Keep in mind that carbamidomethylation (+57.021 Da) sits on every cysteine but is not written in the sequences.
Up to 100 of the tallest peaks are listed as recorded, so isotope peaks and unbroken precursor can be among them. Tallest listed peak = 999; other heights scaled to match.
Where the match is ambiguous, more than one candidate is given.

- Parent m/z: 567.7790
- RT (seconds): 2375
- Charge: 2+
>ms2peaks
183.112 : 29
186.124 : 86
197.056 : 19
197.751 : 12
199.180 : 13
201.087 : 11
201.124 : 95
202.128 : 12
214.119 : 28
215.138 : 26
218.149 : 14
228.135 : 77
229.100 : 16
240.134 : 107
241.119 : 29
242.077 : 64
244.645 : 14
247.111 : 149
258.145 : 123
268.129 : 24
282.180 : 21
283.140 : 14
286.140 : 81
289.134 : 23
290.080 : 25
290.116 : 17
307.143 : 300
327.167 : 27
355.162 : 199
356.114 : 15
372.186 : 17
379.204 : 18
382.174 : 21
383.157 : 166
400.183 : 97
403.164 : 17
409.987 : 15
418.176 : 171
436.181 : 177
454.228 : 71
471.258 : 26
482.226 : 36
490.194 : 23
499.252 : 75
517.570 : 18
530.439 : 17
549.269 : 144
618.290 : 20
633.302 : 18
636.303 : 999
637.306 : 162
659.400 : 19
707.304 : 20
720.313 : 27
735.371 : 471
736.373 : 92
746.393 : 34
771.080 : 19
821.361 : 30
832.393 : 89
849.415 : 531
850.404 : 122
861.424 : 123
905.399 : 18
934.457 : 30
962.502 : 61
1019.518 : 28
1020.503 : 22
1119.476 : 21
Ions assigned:
307.14 → y2+
549.27 → y4+
636.30 → y5+
735.37 → y6+
849.42 → y7+
962.50 → y8+
1019.52 → y9+
286.14 → b3+
400.18 → b4+
499.25 → b5+
289.13 → y2-H2O+
290.12 → y2-NH3+
418.18 → y3-H2O+
618.29 → y5-H2O+
832.39 → y7-NH3+
268.13 → b3-H2O+
382.17 → b4-H2O+
383.16 → b4-NH3+
482.23 → b5-NH3+
258.15 → a3+
372.19 → a4+
471.26 → a5+
183.11 → internal SI-H2O
186.12 → internal NV-CO
201.12 → internal SI
214.12 → internal NV
228.14 → internal LN
290.08 → internal EC
403.16 → internal IEC
490.19 → internal SIEC
202.13 → internal SI isotope
637.31 → y5+ isotope
736.37 → y6+ isotope
Match: N[Deamidated]GLNVSIECK
ID confidence: near certain
Not ruled out: none
PTMs: deamidation on N1; Molecular formula: C46H79N13O18S; Mass error: +4.2 ppm; Matched intensity: 73%; Source protein: N-alpha-acetyltransferase 40 (NAA40, Q86UY6); Location: 51-60; Precursor neutral mass: 1133.543 Da; Order not fixed by the main ion series: I7-E8, C9-K10

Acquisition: The analysed material came from Homo sapiens. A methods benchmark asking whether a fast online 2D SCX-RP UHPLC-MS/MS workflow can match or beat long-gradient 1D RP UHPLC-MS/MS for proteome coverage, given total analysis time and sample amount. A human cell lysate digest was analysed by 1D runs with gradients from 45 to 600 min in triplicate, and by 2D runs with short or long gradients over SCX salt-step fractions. Recorded for this sample: run type: fraction series; material: cell lysate tryptic digest; method: 2D SCX-RP UHPLC-MS/MS, short gradients; fraction: SCX 5 mM salt step. Protease for the digest: trypsin. The method of fragmentation was HCD.